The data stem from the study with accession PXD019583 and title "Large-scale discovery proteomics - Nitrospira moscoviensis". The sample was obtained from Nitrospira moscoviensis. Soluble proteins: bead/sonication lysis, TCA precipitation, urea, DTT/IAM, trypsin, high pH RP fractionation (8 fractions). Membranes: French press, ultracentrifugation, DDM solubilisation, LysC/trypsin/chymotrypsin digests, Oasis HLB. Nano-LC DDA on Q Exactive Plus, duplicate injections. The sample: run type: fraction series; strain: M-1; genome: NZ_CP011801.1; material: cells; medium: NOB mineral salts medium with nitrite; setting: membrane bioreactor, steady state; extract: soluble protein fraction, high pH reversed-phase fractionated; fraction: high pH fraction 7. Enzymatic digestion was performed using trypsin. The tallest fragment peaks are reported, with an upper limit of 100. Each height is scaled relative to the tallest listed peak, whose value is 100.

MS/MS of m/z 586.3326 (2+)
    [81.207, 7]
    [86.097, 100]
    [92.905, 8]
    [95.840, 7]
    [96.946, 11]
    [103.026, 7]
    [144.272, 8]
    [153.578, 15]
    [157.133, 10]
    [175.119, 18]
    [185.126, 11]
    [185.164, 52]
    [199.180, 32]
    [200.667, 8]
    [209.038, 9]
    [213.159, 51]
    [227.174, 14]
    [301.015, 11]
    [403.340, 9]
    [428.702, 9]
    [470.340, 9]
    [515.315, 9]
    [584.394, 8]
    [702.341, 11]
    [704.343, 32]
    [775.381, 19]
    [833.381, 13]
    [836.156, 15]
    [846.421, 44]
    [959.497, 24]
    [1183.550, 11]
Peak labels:
86.10	immonium L/I
157.13	internal IA-CO
175.12	y1
185.13	internal IA
185.16	a2
199.18	internal LI-CO
213.16	b2
227.17	internal LI
704.34	y6
775.38	y7
846.42	y8
959.50	y9
Candidate: VLIAAGC[Carbamidomethyl]LAQR
Certainty: very high
Modified residues: carbamidomethylation on C7
Elemental formula: C50H90N16O14S
Calculated monoisotopic mass: 1170.6543 Da
Explained intensity: 69%
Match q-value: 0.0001
Protein match: Ribosomal protein uS12 methylthiotransferase RimO (rimO, A0A0K2G721)
Measured neutral mass: 1170.651 Da
Order not shown by the fragments: V1-L2, G6-Q10